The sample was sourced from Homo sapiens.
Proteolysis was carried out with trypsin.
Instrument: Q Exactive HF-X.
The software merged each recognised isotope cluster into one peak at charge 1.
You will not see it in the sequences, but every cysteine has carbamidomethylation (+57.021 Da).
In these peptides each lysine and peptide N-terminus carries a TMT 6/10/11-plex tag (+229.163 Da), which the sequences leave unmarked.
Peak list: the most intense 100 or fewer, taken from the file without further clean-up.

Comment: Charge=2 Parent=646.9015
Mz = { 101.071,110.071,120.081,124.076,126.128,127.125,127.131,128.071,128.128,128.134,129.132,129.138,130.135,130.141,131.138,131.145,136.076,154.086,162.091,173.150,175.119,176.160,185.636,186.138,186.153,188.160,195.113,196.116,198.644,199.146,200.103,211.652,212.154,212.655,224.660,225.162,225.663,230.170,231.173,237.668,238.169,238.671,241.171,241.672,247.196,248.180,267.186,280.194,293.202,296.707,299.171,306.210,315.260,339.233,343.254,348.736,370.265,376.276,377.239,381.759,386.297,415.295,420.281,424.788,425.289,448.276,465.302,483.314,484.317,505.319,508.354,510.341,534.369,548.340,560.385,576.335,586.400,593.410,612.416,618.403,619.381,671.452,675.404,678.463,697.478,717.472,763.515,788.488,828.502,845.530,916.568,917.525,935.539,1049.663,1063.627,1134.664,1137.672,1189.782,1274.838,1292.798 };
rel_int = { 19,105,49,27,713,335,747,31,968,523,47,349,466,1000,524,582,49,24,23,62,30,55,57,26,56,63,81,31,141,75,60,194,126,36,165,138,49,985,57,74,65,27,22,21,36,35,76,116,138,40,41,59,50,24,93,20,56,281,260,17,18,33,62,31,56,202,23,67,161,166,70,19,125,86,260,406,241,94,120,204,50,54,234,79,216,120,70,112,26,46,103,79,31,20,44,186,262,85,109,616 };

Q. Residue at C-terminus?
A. Lysine (K)

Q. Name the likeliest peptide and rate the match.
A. FAQVLEK (prob. 99%)

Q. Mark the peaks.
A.
  101.071 imm Q
  120.081 imm F
  126.128 reporter ion
  127.125 reporter ion
  127.131 reporter ion
  128.128 reporter ion
  128.134 reporter ion
  129.132 reporter ion
  129.138 reporter ion
  130.135 reporter ion
  130.141 reporter ion
  131.138 reporter ion
  131.145 reporter ion
  230.170 tag ion
  231.173 tag ion iso1
  299.171 int AQV
  376.276 y1
  377.239 b1
  420.281 a2
  448.276 b2
  505.319 y2
  548.340 a3
  576.335 b3
  618.403 y3
  675.404 b4
  717.472 y4
  788.488 b5
  828.502 y5-NH3
  845.530 y5
  916.568 y6
  917.525 b6
  1292.798 parent

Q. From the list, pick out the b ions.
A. b1, b2, b3, b4, b5 and b6.

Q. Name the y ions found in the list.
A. y1, y2, y3, y4, y5 and y6.